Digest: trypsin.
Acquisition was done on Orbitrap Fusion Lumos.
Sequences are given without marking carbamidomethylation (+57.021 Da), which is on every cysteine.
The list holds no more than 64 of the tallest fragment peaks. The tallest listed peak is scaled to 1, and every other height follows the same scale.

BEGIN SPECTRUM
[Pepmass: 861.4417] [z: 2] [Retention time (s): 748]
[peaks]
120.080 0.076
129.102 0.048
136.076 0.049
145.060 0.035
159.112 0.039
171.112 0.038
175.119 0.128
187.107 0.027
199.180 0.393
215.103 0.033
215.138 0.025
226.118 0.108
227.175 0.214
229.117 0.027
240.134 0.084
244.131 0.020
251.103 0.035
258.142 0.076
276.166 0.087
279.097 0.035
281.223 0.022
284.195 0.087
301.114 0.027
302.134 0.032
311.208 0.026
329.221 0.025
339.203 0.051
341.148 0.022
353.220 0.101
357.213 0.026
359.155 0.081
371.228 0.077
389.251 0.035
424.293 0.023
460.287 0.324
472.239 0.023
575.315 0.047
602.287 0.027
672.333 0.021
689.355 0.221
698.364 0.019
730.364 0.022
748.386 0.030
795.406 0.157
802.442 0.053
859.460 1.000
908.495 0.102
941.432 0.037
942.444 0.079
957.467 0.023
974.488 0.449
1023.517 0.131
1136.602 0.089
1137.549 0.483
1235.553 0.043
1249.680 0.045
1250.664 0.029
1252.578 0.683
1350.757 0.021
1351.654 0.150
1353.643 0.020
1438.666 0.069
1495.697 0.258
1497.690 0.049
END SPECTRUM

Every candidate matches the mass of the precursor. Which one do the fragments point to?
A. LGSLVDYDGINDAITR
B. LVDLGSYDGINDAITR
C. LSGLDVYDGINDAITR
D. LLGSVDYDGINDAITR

(D)

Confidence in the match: confident, 99%
Annotation:
* 175.119 = y1 +R
* 276.166 = y2 +T
* 389.251 = y3 +I
* 460.287 = y4 +A
* 575.315 = y5 +D
* 689.355 = y6 +N
* 802.442 = y7 +I
* 859.460 = y8 +G
* 974.488 = y9 +D
* 1137.549 = y10 +Y
* 1252.578 = y11 +D
* 1351.654 = y12 +V
* 1438.666 = y13 +S
* 1495.697 = y14 +G
* 227.175 = b2 +LL
* 284.195 = b3 +G
* 371.228 = b4 +S
* 748.386 = b7 +VDY
* 672.333 = y6-NH3
* 957.467 = y9-NH3
* 1235.553 = y11-NH3
* 353.220 = b4-H2O
* 199.180 = a2
* 145.060 = internal-GS
* 159.112 = internal-SV-CO
* 171.112 = internal-LG
* 187.107 = internal-SV
* 215.103 = internal-VD
* 215.138 = internal-IT
* 226.118 = internal-GSV-H2O
* 240.134 = internal-LGS-H2O
* 244.131 = internal-GSV
* 251.103 = internal-DY-CO
* 258.142 = internal-LGS
* 279.097 = internal-DY
* 301.114 = internal-NDA
* 302.134 = internal-SVD
* 357.213 = internal-LGSV
* 359.155 = internal-GSVD
* 136.076 = immonium Y